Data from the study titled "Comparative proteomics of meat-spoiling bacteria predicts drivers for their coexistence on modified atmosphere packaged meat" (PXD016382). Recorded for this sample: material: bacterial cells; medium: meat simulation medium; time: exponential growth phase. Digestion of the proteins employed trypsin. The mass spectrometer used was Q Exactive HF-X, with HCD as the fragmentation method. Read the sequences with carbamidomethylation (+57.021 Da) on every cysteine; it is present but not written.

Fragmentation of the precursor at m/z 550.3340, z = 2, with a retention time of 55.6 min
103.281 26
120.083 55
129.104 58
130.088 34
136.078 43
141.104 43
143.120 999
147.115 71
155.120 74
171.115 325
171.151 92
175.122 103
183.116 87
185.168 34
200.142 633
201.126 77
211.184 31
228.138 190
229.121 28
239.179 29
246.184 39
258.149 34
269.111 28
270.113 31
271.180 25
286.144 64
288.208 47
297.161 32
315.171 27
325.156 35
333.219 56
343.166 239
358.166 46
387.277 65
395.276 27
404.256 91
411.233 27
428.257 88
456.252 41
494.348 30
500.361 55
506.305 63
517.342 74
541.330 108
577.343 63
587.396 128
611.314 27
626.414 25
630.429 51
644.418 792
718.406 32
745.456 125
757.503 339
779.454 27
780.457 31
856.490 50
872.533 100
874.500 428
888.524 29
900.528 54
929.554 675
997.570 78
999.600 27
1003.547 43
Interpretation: GIGDIGSIVLR
Match probability: 99%
Monoisotopic mass: 1098.6397 Da; Error: +12.5 ppm; Matched intensity: 71%; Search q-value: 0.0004; From protein: Ribonuclease J (rnjA, A0A1D2KE14); Location: 446-456
Fragment ions:
ion	m/z
a2	143.120
b2	171.115
y1	175.122
int(SI-H2O)	183.116
a3	200.142
int(SI)	201.126
b3	228.138
int(DI)	229.121
int(IGS)	258.149
y2-NH3	271.180
int(IGD)	286.144
y2	288.208
a4	315.171
b4-H2O	325.156
b4	343.166
y3	387.277
y8-NH3++	428.257
b5	456.252
y4	500.361
p-H2O++	541.330
y5	587.396
y6-H2O	626.414
y6	644.418
y7	757.503
y8	872.533
y9	929.554